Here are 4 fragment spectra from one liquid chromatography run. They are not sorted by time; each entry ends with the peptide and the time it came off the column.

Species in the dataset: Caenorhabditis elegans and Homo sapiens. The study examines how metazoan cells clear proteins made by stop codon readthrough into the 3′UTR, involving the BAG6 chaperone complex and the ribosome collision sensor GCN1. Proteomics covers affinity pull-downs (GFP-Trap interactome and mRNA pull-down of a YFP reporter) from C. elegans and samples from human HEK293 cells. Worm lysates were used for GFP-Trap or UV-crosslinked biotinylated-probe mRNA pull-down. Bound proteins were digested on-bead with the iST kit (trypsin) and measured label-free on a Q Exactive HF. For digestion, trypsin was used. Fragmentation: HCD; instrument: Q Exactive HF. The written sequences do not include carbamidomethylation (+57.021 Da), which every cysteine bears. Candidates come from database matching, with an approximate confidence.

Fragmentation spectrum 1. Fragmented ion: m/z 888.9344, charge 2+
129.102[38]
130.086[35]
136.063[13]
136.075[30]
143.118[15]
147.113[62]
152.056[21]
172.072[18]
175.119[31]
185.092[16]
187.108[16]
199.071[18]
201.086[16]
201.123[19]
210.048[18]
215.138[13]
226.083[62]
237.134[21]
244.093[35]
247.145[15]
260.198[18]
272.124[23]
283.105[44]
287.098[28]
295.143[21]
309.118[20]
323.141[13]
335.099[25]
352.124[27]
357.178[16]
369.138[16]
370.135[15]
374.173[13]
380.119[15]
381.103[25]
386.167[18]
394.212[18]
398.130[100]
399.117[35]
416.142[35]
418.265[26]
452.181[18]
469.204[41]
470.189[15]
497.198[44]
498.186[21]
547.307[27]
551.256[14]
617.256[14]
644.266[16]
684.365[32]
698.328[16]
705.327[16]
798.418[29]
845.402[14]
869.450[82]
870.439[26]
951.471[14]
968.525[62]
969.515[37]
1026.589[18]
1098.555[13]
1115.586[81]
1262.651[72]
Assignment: ENGDVFFVANHEGTIK
Probability correct: 99%
Labelled peaks: [(129.10, "y1-H2O"), (130.09, "y1-NH3"), (147.11, "y1"), (172.07, "internal-NG"), (215.14, "internal-TI"), (226.08, "b2-H2O"), (244.09, "b2"), (247.15, "internal-VF"), (260.20, "y2"), (272.12, "internal-GDV"), (283.11, "b3-H2O"), (287.10, "internal-NGD"), (295.14, "internal-FF"), (386.17, "internal-NGDV"), (394.21, "internal-VFF"), (398.13, "b4-H2O"), (399.12, "b4-NH3"), (416.14, "b4"), (418.27, "y4"), (497.20, "b5-H2O"), (498.19, "b5-NH3"), (547.31, "y5"), (644.27, "b6-H2O"), (684.37, "y6"), (798.42, "y7"), (869.45, "y8"), (968.53, "y9"), (1098.56, "y10-NH3"), (1115.59, "y10"), (1262.65, "y11")]
Recorded at 93.2 min

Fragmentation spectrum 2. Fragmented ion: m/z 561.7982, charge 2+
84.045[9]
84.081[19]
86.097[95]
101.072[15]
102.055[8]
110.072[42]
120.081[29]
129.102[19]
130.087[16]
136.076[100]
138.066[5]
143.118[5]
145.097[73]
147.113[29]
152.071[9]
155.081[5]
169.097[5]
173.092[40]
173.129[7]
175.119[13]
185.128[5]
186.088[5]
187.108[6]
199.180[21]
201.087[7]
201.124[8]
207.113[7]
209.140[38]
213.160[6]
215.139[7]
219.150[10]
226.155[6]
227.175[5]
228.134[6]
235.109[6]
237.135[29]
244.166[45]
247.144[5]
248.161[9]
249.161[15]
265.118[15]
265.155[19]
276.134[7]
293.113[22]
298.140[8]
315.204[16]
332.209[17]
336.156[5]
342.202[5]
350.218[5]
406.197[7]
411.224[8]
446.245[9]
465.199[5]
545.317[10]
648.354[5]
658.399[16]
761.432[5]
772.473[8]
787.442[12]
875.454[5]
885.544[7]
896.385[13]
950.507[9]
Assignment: TAYEIVMAPK
Probability correct: 99%
Labelled peaks: [(84.05, "imm E-H2O"), (84.08, "imm K-NH3"), (86.10, "imm L/I"), (102.06, "imm E"), (129.10, "y1-H2O"), (130.09, "y1-NH3"), (136.08, "imm Y"), (145.10, "a2"), (147.11, "y1"), (155.08, "b2-H2O"), (169.10, "internal-AP"), (173.09, "b2"), (207.11, "internal-AY-CO"), (213.16, "internal-IV"), (226.16, "y2-H2O"), (235.11, "internal-AY"), (244.17, "y2"), (265.12, "internal-YE-CO"), (293.11, "internal-YE"), (315.20, "y3"), (336.16, "b3"), (342.20, "internal-EIV"), (406.20, "internal-YEI"), (446.25, "y4"), (465.20, "b4"), (545.32, "y5"), (658.40, "y6"), (787.44, "y7"), (950.51, "y8")]
Recorded at 83.8 min

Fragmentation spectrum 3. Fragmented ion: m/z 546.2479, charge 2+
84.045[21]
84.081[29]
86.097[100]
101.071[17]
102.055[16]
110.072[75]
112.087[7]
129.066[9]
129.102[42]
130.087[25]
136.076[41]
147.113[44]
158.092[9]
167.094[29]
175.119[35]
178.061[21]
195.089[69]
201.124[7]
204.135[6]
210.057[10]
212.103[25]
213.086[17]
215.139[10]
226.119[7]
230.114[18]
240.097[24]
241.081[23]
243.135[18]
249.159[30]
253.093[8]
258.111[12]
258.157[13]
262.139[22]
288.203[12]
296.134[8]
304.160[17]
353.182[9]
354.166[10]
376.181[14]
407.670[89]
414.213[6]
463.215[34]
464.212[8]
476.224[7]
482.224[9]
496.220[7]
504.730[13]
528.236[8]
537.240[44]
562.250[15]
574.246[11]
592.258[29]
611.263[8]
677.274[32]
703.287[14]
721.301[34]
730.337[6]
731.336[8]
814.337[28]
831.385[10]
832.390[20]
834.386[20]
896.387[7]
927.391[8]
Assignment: QELEESNDK
Probability correct: 99%
Labelled peaks: [(84.05, "imm E-H2O"), (84.08, "imm K-NH3"), (86.10, "imm L/I"), (101.07, "a1"), (102.06, "imm E"), (129.10, "y1-H2O"), (130.09, "y1-NH3"), (147.11, "y1"), (230.11, "a2"), (240.10, "b2-H2O"), (241.08, "b2-NH3"), (258.11, "b2"), (262.14, "y2"), (353.18, "b3-H2O"), (354.17, "b3-NH3"), (376.18, "y3"), (463.22, "y4"), (537.24, "precursor-H2O²⁺"), (574.25, "y5-H2O"), (592.26, "y5"), (611.26, "b5-H2O"), (703.29, "y6-H2O"), (721.30, "y6"), (834.39, "y7")]
Recorded at 13.0 min

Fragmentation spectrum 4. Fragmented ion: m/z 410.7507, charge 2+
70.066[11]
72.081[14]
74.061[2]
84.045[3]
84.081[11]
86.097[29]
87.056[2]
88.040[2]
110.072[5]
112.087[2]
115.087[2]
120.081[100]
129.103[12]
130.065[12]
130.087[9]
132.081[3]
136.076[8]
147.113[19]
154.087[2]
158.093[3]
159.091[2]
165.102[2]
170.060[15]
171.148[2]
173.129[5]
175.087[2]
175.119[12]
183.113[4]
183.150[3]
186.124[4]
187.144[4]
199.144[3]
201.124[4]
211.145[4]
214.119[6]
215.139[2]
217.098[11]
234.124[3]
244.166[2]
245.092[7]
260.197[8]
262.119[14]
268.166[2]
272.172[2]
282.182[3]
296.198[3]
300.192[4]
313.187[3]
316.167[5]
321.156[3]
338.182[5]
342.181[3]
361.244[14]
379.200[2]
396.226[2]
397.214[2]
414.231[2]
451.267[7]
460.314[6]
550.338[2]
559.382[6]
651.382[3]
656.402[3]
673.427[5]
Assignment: FNVVTLK
Probability correct: 99%
Labelled peaks: [(72.08, "imm V"), (74.06, "imm T"), (84.08, "imm K-NH3"), (86.10, "imm L/I"), (87.06, "imm N"), (120.08, "imm F"), (129.10, "y1-H2O"), (130.09, "y1-NH3"), (147.11, "y1"), (171.15, "internal-VV-CO"), (173.13, "internal-VT-CO"), (183.11, "internal-VT-H2O"), (186.12, "internal-NV-CO"), (187.14, "internal-TL-CO"), (199.14, "internal-VV"), (201.12, "internal-VT"), (214.12, "internal-NV"), (215.14, "internal-TL"), (234.12, "a2"), (245.09, "b2-NH3"), (260.20, "y2"), (262.12, "b2"), (282.18, "internal-VVT-H2O"), (300.19, "internal-VVT"), (313.19, "internal-NVV"), (361.24, "y3"), (460.31, "y4"), (559.38, "y5"), (656.40, "y6-NH3"), (673.43, "y6")]
Recorded at 81.6 min